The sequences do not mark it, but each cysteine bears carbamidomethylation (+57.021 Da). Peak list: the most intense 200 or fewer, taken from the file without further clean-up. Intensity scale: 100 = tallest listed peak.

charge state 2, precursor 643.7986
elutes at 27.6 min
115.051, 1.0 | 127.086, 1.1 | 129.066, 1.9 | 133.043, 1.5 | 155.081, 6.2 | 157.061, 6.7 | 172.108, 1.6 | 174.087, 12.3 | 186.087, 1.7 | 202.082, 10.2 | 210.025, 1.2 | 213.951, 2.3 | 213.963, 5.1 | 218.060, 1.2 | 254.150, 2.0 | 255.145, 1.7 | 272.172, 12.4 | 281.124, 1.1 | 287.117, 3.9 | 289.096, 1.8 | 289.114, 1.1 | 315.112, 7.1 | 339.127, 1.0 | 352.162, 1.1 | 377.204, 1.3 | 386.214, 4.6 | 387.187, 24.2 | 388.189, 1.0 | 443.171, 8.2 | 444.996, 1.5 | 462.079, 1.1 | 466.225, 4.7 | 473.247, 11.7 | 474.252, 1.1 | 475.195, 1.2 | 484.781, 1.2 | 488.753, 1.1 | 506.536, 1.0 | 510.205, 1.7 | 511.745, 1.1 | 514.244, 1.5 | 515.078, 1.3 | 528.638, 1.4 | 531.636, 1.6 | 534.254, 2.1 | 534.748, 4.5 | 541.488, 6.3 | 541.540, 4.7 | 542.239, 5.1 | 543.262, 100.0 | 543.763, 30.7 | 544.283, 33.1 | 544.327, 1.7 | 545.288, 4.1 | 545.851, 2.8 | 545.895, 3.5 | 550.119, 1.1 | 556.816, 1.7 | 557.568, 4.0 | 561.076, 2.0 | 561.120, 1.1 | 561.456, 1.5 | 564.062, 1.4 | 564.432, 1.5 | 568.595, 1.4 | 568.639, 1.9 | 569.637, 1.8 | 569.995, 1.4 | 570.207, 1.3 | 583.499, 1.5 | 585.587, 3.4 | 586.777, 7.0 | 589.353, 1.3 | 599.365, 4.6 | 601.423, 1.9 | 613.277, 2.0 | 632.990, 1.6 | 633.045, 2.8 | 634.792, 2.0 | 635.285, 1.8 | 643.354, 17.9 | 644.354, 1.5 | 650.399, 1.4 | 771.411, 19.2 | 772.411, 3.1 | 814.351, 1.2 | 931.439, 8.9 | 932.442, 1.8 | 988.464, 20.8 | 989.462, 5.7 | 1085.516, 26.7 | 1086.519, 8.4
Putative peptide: NSPGCQVASNPR [very high]
Modifications: only the fixed ones
Mass error: -0.5 ppm
Matched intensity: 72%
Bond coverage: 9 of 11
Protein match: 5'-3' exoribonuclease 2 (Xrn2, Q9DBR1)
Position in protein: 447-458
What each peak is: 543.262 -> y10++, 544.283 -> y5, 543.763 -> y10++ M+1, 1085.516 -> y10, 988.464 -> y9, 771.411 -> y7, 272.172 -> y2, 174.087 -> a2, 473.247 -> y4, 202.082 -> b2, 931.439 -> y8, 1086.519 -> y10 M+1, 443.171 -> internal PGCQ, 315.112 -> internal PGC, 586.777 -> y11++, 155.081 -> internal PG, 989.462 -> y9 M+1, 542.239 -> internal PGCQV, 466.225 -> y8++, 386.214 -> y3, 534.748 -> y10-NH3++, 545.288 -> y5 M+1, 772.411 -> y7 M+1, 534.254 -> y10-H2O++, 613.277 -> internal PGCQVA, 634.792 -> prec-H2O++, 289.096 -> internal CQ, 932.442 -> y8 M+1, 635.285 -> prec-NH3++, 255.145 -> y2-NH3, 133.043 -> imm(C(cam)), 377.204 -> y7-H2O++, 218.060 -> internal GC, 814.351 -> b8, 127.086 -> internal PG-CO, 474.252 -> y4 M+1, 281.124 -> b3-H2O, 339.127 -> b4-NH3

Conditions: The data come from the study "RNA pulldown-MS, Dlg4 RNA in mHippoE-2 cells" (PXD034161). The sample under study is from Mus musculus. Recorded for this sample: strain: mHippoE-2; material: hippocampal cell line lysate; extract: RNA pulldown, streptavidin-agarose, biotin elution. Protein digestion was performed with trypsin. The peptides were measured on Q Exactive HF.